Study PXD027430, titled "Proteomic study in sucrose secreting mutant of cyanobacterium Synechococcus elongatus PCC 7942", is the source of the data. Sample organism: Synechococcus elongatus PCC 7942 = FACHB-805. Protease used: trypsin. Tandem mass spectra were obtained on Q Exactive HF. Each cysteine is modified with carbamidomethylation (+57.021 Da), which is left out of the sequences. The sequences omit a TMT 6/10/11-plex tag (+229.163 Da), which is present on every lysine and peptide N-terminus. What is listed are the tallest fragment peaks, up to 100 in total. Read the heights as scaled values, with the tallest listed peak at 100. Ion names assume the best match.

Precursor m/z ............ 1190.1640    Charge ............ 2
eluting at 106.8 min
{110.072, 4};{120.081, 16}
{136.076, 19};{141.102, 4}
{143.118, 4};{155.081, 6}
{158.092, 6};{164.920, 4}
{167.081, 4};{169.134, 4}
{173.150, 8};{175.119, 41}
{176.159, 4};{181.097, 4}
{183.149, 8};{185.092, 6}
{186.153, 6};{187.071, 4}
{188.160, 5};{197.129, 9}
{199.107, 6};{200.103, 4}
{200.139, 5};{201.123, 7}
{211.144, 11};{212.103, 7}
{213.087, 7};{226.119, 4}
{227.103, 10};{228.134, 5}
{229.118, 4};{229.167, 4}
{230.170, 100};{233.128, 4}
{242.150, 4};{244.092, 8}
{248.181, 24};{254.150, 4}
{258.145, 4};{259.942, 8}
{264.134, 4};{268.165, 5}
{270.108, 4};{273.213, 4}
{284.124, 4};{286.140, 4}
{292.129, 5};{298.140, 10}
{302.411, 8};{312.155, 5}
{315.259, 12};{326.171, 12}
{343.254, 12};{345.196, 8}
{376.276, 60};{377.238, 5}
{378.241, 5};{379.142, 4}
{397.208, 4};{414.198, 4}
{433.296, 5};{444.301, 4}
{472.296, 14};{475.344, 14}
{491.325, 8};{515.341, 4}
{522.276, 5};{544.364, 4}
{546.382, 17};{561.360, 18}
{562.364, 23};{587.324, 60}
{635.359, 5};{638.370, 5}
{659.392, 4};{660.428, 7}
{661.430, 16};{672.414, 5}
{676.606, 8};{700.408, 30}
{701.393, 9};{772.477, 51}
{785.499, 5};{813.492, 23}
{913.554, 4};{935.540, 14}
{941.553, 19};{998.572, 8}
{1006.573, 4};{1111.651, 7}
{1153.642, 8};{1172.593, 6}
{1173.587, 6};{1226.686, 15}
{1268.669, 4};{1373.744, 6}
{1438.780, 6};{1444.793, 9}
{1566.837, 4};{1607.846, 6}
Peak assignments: 120.081 = F immonium; 136.076 = Y immonium; 199.107 = int PE-CO; 201.123 = int DL-CO; 227.103 = int PE; 229.118 = int DL; 230.170 = tag ion; 242.150 = int LQ; 286.140 = int GLD; 298.140 = int PEA; 315.259 = a1; 343.254 = b1; 376.276 = y1; 397.208 = int PEAV; 414.198 = int QGLD; 444.301 = a2; 472.296 = b2; 475.344 = y2; 546.382 = y3; 587.324 = b3; 672.414 = a4; 700.408 = b4; 772.477 = y5; 785.499 = a5; 813.492 = b5; 913.554 = a6; 935.540 = y6; 941.553 = b6; 998.572 = b7; 1006.573 = y7; 1111.651 = b8; 1153.642 = y8; 1226.686 = b9; 1268.669 = y9; 1373.744 = b10; 1438.780 = y11; 1444.793 = b11; 1566.837 = y12; 1607.846 = b12
Peptide matches: {"IEDLLQGLDFAYPEAVK": "99%"}
Mods: only the fixed ones
Formula: C105[13C]8H177N21[15N]2O32
Matched intensity: 58%
Bonds covered: 15 of 16
Precursor neutral mass: 2378.313 Da
Stretches of unproven order: P13-E14